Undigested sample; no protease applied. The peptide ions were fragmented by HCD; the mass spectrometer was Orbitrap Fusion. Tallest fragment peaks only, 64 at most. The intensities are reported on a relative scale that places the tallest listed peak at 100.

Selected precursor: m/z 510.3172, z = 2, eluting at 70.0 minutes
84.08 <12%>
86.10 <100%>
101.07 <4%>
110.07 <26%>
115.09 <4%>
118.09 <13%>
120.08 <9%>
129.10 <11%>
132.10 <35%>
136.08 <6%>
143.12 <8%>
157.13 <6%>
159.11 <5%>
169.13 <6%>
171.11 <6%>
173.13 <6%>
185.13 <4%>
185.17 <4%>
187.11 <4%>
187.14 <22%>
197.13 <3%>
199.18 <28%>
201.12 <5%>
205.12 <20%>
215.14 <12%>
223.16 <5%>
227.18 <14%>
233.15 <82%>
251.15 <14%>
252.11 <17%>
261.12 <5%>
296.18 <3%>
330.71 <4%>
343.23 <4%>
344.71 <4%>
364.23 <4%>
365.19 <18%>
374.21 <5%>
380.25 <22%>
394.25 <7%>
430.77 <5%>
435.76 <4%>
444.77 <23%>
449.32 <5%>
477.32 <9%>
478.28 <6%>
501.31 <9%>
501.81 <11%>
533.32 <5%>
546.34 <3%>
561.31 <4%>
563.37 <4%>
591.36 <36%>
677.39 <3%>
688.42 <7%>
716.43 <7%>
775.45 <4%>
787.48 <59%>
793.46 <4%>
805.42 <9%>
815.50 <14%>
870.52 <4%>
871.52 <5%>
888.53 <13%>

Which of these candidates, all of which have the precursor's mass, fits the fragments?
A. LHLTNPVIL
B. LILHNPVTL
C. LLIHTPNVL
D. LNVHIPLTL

B - LILHNPVTL. Tally of matched b and y ions: 6 for A, 13 for B, 6 for C and 6 for D.

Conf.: 99%
Peak labels:
m/z 132.10: y1
m/z 233.15: y2
m/z 793.46: y7
m/z 227.18: b2
m/z 477.32: b4
m/z 591.36: b5
m/z 296.18: b5++
m/z 688.42: b6
m/z 344.71: b6++
m/z 787.48: b7
m/z 394.25: b7++
m/z 888.53: b8
m/z 444.77: b8++
m/z 215.14: y2-H2O
m/z 775.45: y7-H2O
m/z 870.52: b8-H2O
m/z 435.76: b8-H2O++
m/z 199.18: a2
m/z 449.32: a4
m/z 563.37: a5
m/z 501.31: prec-H2O++
m/z 169.13: int. PV-CO
m/z 173.13: int. VT-CO
m/z 197.13: int. PV
m/z 201.12: int. VT
m/z 223.16: int. LH-CO
m/z 251.15: int. LH
m/z 252.11: int. HN
m/z 364.23: int. ILH
m/z 365.19: int. LHN
m/z 478.28: int. ILHN
m/z 86.10: immonium L/I
m/z 110.07: immonium H
m/z 501.81: prec-H2O++ M+1